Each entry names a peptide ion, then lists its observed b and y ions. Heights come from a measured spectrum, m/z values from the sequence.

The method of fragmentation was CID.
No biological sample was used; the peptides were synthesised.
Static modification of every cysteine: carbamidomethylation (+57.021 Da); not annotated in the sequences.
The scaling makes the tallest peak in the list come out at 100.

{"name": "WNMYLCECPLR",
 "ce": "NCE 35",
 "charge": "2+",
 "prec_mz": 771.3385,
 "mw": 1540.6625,
 "peaks": [[301.130,27,"b2+"],[385.256,35,"y3+"],[417.683,1,"y6++"],[432.170,22,"b3+"],[474.225,1,"y7++"],[545.286,49,"y4+"],[555.757,1,"y8++"],[595.233,16,"b4+"],[621.277,23,"y9++"],[674.329,34,"y5+"],[678.299,5,"y10++"],[708.317,25,"b5+"],[834.360,100,"y6+"],[868.348,10,"b6+"],[947.444,90,"y7+"],[997.391,21,"b7+"],[1110.507,89,"y8+"],[1157.421,15,"b8+"],[1241.548,64,"y9+"],[1355.590,7,"y10+"],[1367.558,13,"b10+"]]}

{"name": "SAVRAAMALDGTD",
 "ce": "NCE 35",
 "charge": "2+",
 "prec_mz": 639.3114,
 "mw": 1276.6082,
 "peaks": [[235.092,3,"y2+"],[292.114,5,"y3+"],[379.703,1,"b8++"],[407.141,13,"y4+"],[436.245,5,"b9++"],[485.283,1,"b5+"],[493.758,13,"b10++"],[520.225,7,"y5+"],[522.269,12,"b11++"],[556.320,2,"b6+"],[572.793,100,"b12++"],[591.262,12,"y6+"],[687.361,12,"b7+"],[758.398,8,"b8+"],[871.482,57,"b9+"],[986.509,21,"b10+"],[1043.530,8,"b11+"]]}

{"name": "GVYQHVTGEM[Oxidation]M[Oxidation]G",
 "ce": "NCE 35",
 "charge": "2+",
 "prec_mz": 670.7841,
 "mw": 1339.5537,
 "peaks": [[223.075,8,"y2+"],[320.160,5,"b3+"],[342.677,3,"b6++"],[370.110,48,"y3+"],[393.201,3,"b7++"],[447.178,2,"y8++"],[448.219,5,"b4+"],[486.233,5,"b9++"],[499.153,52,"y4+"],[511.208,6,"y9++"],[556.174,92,"y5+"],[559.750,19,"b10++"],[585.278,16,"b5+"],[592.739,69,"y10++"],[633.268,63,"b11++"],[642.273,24,"y11++"],[657.222,32,"y6+"],[684.346,44,"b6+"],[756.290,13,"y7+"],[785.394,100,"b7+"],[842.416,16,"b8+"],[893.349,18,"y8+"],[971.458,71,"b9+"],[1021.408,8,"y9+"],[1118.494,42,"b10+"],[1184.471,5,"y10+"]]}

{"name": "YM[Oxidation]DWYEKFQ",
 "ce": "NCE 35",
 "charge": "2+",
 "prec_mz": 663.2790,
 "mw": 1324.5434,
 "peaks": [[276.145,5,"y4++"],[294.145,57,"y2+"],[311.106,30,"b2+"],[422.240,36,"y3+"],[426.133,27,"b3+"],[508.230,2,"y7++"],[516.710,2,"b7++"],[551.282,43,"y4+"],[581.747,11,"y8++"],[590.244,44,"b8++"],[612.212,31,"b4+"],[714.346,69,"y5+"],[775.276,19,"b5+"],[900.425,26,"y6+"],[904.318,27,"b6+"],[1015.452,100,"y7+"],[1032.413,34,"b7+"],[1162.487,6,"y8+"],[1179.482,55,"b8+"]]}

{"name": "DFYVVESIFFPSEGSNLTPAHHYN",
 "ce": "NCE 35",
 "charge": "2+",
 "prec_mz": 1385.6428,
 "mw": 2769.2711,
 "peaks": [[426.166,3,"b3+"],[525.234,5,"b4+"],[570.242,2,"y4+"],[624.303,4,"b5+"],[738.332,19,"y6+"],[753.345,6,"b6+"],[839.379,7,"y7+"],[840.377,8,"b7+"],[952.464,2,"y8+"],[953.461,7,"b8+"],[1009.474,3,"y18++"],[1066.506,4,"y9+"],[1073.995,2,"y19++"],[1100.530,14,"b9+"],[1123.529,4,"y20++"],[1153.538,2,"y10+"],[1210.560,14,"y11+"],[1247.598,8,"b10+"],[1254.595,2,"y22++"],[1319.616,10,"b23++"],[1328.129,5,"y23++"],[1339.603,3,"y12+"],[1426.635,5,"y13+"],[1523.687,100,"y14+"],[1670.756,32,"y15+"],[1817.824,30,"y16+"],[1818.822,32,"b16+"],[1930.908,4,"y17+"],[1931.906,6,"b17+"]]}

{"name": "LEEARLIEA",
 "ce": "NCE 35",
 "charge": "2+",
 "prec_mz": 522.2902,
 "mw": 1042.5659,
 "peaks": [[219.098,18,"y2+"],[243.134,25,"b2+"],[332.182,3,"y3+"],[356.703,2,"b6++"],[372.177,4,"b3+"],[401.227,2,"y7++"],[413.245,11,"b7++"],[443.214,5,"b4+"],[445.266,4,"y4+"],[465.748,3,"y8++"],[477.766,100,"b8++"],[599.315,5,"b5+"],[601.367,3,"y5+"],[672.404,7,"y6+"],[712.399,14,"b6+"],[801.446,36,"y7+"],[825.483,80,"b7+"],[930.489,2,"y8+"],[954.525,2,"b8+"]]}

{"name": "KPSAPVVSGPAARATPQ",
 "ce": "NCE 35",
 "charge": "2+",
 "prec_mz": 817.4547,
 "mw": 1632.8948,
 "peaks": [[244.129,4,"y2+"],[345.177,1,"y3+"],[384.224,17,"b4+"],[572.315,2,"y5+"],[580.345,4,"b6+"],[609.851,3,"b13++"],[625.846,6,"y13++"],[643.352,4,"y6+"],[645.370,5,"b14++"],[661.365,4,"y14++"],[679.414,10,"b7+"],[695.894,20,"b15++"],[704.881,3,"y15++"],[714.389,1,"y7+"],[744.420,21,"b16++"],[753.407,57,"y16++"],[766.446,5,"b8+"],[811.442,7,"y8+"],[868.464,21,"y9+"],[955.496,33,"y10+"],[991.557,2,"b11+"],[1054.564,21,"y11+"],[1062.594,2,"b12+"],[1153.632,5,"y12+"],[1250.685,100,"y13+"],[1321.722,9,"y14+"],[1390.780,7,"b15+"],[1408.754,15,"y15+"],[1505.807,4,"y16+"]]}

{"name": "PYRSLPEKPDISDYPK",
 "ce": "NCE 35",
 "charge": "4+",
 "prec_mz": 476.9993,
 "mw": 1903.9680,
 "peaks": [[147.113,3,"y1+"],[209.116,2,"b3++"],[244.166,7,"y2+"],[252.632,5,"b4++"],[261.123,3,"b2+"],[305.148,2,"y5++"],[309.174,28,"b5++"],[354.854,5,"y9+++"],[356.866,2,"b9+++"],[357.700,5,"b6++"],[361.690,2,"y6++"],[395.208,20,"b10+++"],[407.229,40,"y3+"],[417.224,7,"b3+"],[419.203,1,"y7++"],[422.222,4,"b7++"],[430.219,52,"y11+++"],[432.903,15,"b11+++"],[461.914,11,"b12+++"],[467.729,28,"y8++"],[467.914,31,"y12+++"],[486.269,3,"b8++"],[500.256,42,"b13+++"],[504.257,6,"b4+"],[522.256,12,"y4+"],[531.777,9,"y9++"],[534.795,3,"b9++"],[548.958,17,"y14+++"],[554.611,6,"b14+++"],[586.961,5,"b15+++"],[592.309,18,"b10++"],[596.298,6,"y10++"],[603.312,63,"y15+++"],[609.288,37,"y5+"],[617.341,32,"b5+"],[644.825,100,"y11++"],[648.851,9,"b11++"],[692.367,5,"b12++"],[701.367,7,"y12++"],[722.372,12,"y6+"],[749.880,32,"b13++"],[822.933,1,"y14++"],[831.412,10,"b14++"],[837.399,2,"y7+"],[843.436,3,"b7+"],[934.452,13,"y8+"],[1062.547,1,"y9+"]]}

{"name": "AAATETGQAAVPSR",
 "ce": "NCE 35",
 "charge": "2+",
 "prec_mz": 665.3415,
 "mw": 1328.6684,
 "peaks": [[359.204,100,"y3+"],[444.209,1,"b5+"],[458.272,29,"y4+"],[529.309,7,"y5+"],[545.257,2,"b6+"],[558.786,2,"y11++"],[594.304,2,"y12++"],[600.346,5,"y6+"],[728.405,2,"y7+"],[730.337,3,"b8+"],[785.426,5,"y8+"],[801.374,5,"b9+"],[872.411,19,"b10+"],[886.474,7,"y9+"],[971.479,83,"b11+"],[1015.517,3,"y10+"]]}

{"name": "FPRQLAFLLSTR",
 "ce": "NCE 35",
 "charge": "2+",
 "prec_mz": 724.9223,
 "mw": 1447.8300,
 "peaks": [[245.128,3,"b2+"],[276.167,5,"y2+"],[357.208,5,"b6++"],[363.199,12,"y3+"],[368.721,1,"y6++"],[401.230,19,"b3+"],[430.742,5,"b7++"],[460.782,4,"y8++"],[476.283,15,"y4+"],[487.285,7,"b8++"],[524.811,3,"y9++"],[529.288,9,"b4+"],[543.827,5,"b9++"],[587.343,3,"b10++"],[589.367,34,"y5+"],[602.862,70,"y10++"],[637.866,4,"b11++"],[642.372,28,"b5+"],[651.388,30,"y11++"],[713.409,22,"b6+"],[736.435,24,"y6+"],[807.472,45,"y7+"],[860.478,26,"b7+"],[920.556,41,"y8+"],[973.562,39,"b8+"],[1048.615,100,"y9+"],[1086.646,43,"b9+"],[1173.678,15,"b10+"],[1204.716,3,"y10+"],[1274.726,20,"b11+"]]}

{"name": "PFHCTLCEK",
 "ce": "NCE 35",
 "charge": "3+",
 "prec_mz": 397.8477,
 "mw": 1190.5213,
 "peaks": [[147.113,9,"y1+"],[191.597,23,"b3++"],[271.613,18,"b4++"],[276.155,23,"y2+"],[322.136,23,"b5++"],[378.679,9,"b6++"],[382.187,55,"b3+"],[405.678,32,"y6++"],[436.186,64,"y3+"],[458.694,9,"b7++"],[474.207,14,"y7++"],[523.215,14,"b8++"],[547.742,100,"y8++"],[549.270,73,"y4+"],[643.266,9,"b5+"],[650.318,27,"y5+"],[756.350,5,"b6+"],[810.348,14,"y6+"]]}